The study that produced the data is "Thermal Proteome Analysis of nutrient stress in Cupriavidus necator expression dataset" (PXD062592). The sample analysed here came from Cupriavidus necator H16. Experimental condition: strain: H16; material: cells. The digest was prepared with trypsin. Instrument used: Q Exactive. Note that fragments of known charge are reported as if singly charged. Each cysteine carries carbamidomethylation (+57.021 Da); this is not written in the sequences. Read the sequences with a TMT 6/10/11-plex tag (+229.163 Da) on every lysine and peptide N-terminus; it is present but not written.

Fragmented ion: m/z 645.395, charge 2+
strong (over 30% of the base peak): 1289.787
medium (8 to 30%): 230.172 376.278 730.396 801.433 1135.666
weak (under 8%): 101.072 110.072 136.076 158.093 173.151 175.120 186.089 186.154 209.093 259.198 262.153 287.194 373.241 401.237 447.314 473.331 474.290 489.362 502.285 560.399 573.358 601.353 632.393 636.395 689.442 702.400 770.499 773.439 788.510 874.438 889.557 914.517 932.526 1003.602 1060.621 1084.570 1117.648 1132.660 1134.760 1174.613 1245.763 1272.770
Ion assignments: y1 376.278, y2 489.362, y3 560.399, y4 689.442, y5 788.510, y6 889.557, y7 1003.602, b1 287.194, b2 401.237, b3 502.285, b4 601.353, b5 730.396, b6 801.433, b7 914.517, y5-H2O 770.499, a1 259.198, a2 373.241, a3 474.290, a4 573.358, a5 702.400, a6 773.439, precursor-H2O^2 636.395, precursor 1289.787, tag ion 230.172
Best match: GNTVEAIK
Match probability: 0.99
Modified residues: only the fixed ones
Cleavages seen: 7 of 7
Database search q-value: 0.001
Neutral mass: 1288.775 Da
Order not shown by the fragments: none